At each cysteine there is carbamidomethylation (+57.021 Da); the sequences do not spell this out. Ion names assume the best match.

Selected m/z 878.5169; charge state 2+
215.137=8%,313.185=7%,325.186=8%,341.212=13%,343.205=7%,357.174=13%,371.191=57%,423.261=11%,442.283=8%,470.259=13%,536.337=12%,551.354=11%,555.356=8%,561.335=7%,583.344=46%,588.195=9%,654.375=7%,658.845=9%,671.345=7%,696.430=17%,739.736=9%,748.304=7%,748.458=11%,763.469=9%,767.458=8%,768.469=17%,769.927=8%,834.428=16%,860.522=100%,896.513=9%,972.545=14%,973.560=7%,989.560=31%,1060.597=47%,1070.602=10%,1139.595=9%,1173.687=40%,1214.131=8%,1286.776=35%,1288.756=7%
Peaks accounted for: 423.261 -> y3 +LYK, 536.337 -> y4 +L, 763.469 -> y7 +GAV, 860.522 -> y8 +P, 989.560 -> y9 +E, 1060.597 -> y10 +A, 1173.687 -> y11 +L, 1286.776 -> y12 +I, 371.191 -> b3 +IEQ, 470.259 -> b4 +V, 583.344 -> b5 +I, 696.430 -> b6 +L, 767.458 -> b7 +A, 896.513 -> b8 +E, 972.545 -> y9-NH3, 748.458 -> y14-H2O^2, 215.137 -> a2, 325.186 -> internal PGAV, 357.174 -> internal EQV, 551.354 -> internal PGAVLL
ID: IEQVILAEPGAVLLYK (prob. 0.99)
Theoretical neutral mass: 1755.0182 Da; Mass error: +0.6 ppm; Bond coverage: 9 of 15; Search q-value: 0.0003; Taxon: Mus musculus; Neutral mass: 1755.019 Da; Stretches of unproven order: I1-Q3, G10-V12, L14-K16

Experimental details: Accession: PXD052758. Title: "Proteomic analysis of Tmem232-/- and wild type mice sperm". This sample is of Mus musculus origin. Experimental condition: material: sperm from caudal epididymis; time: 8 weeks old; multiplexed genotypes: Tmem232 knockout and wild type. The protease here was trypsin. Measured on timsTOF Pro. Peaks come from MaxQuant's processed lists, in which most multiply charged fragments are given as 1+.